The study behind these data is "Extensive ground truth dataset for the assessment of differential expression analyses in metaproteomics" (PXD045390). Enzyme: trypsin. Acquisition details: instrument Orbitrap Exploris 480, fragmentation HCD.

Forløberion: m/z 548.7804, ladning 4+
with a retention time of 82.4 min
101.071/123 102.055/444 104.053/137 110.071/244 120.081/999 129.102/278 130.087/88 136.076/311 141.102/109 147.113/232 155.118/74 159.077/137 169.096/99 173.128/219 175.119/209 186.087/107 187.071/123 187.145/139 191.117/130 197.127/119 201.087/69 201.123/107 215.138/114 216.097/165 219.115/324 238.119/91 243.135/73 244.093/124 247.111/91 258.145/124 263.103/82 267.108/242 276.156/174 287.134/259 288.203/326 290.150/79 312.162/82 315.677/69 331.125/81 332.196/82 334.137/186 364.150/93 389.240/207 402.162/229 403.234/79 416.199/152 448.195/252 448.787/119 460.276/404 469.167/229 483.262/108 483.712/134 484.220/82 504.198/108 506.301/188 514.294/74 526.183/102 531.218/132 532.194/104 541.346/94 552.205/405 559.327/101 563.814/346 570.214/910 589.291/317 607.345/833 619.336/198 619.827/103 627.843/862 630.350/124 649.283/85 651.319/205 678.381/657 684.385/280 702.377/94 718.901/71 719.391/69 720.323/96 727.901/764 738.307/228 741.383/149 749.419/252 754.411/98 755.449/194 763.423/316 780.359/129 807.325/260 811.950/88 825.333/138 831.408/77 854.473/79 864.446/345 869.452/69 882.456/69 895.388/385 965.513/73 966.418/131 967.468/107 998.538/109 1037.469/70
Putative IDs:
  HESDTPASIQDDLLRPELR - toss-up
  HESDTPASIQDDLLRPEIR - toss-up
I/L variants: identical fragment masses.
Neutral mass: 2191.092 Da
Ions assigned, taking the likeliest candidate:
175.12,y1
288.20,y2
514.29,y4
448.79,y7 2+
506.30,y8 2+
563.81,y9 2+
627.84,y10 2+
684.39,y11 2+
727.90,y12 2+
763.42,y13 2+
811.95,y14 2+
267.11,b2
469.17,b4
570.21,b5
334.14,b6 2+
738.31,b7
825.33,b8
718.90,y12-H2O 2+
719.39,y12-NH3 2+
754.41,y13-H2O 2+
552.21,b5-H2O
807.33,b8-H2O
101.07,imm Q
102.06,imm E
110.07,imm H
Probable second peptide in the scan: M[Oxidation]VKEFEDAAFALEK (3+), giving y1 147.11, b2 247.11, y2 276.16, y3 389.24, y4 460.28, y5 607.35, b5 651.32, y6 678.38, y7 749.42, b6 780.36, y8 864.45, b7 895.39, b8 966.42